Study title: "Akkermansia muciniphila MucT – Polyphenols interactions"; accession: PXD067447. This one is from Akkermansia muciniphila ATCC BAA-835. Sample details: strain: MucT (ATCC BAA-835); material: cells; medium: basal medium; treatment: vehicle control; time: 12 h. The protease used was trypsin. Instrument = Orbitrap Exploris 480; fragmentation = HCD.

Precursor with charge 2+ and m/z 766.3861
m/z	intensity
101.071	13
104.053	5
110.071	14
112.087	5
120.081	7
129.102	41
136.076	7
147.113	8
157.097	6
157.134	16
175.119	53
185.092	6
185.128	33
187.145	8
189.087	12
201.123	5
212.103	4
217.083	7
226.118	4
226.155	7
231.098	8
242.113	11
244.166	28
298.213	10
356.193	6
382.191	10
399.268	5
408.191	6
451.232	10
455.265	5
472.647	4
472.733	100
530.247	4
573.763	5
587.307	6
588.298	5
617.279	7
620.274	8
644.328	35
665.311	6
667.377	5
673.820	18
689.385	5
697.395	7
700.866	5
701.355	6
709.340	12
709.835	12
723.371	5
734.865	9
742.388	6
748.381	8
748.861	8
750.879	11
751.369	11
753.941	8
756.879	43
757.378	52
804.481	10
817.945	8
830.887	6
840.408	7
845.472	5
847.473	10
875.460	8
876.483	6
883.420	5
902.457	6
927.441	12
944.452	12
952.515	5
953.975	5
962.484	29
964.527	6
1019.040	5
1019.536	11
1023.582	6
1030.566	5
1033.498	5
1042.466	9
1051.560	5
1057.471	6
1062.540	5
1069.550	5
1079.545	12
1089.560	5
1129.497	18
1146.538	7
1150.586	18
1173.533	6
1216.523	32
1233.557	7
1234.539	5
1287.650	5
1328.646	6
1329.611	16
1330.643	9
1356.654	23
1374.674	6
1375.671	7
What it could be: {"LALSSDSSYRFER picked at isotope +1": "90%"}
Modifications: none; Elemental formula: C66H103N19O23; Theoretical neutral mass: 1529.7474 Da; Precursor neutral mass: 1530.758 Da (M+1 peak); Residues whose order the peaks leave open: S7-R10, F11-E12
Peak identities: 112.087 -> imm R-NH3; 120.081 -> imm F; 136.076 -> imm Y; 157.134 -> a2; 175.119 -> y1; 185.128 -> b2; 201.123 -> int LS; 298.213 -> b3; 451.232 -> y3; 472.733 -> y7++; 530.247 -> y8++; 573.763 -> y9++; 587.307 -> b6; 617.279 -> y10++; 665.311 -> y11-NH3++; 673.820 -> y11++; 709.340 -> y12++; 709.835 -> y12++ isotope; 756.879 -> precursor-H2O++; 757.378 -> precursor-NH3++; 840.408 -> y6-NH3; 927.441 -> y7-NH3; 944.452 -> y7; 1042.466 -> y8-NH3; 1129.497 -> y9-NH3; 1216.523 -> y10-NH3; 1233.557 -> y10; 1328.646 -> a12; 1329.611 -> y11-NH3; 1356.654 -> b12
Probable co-eluting peptide: MIHADQLSKEFGR, 2+, precursor 766.39. Ions: 382.191 -> b3; 964.527 -> y8; 1079.545 -> y9; 1150.586 -> y10; 1287.650 -> y11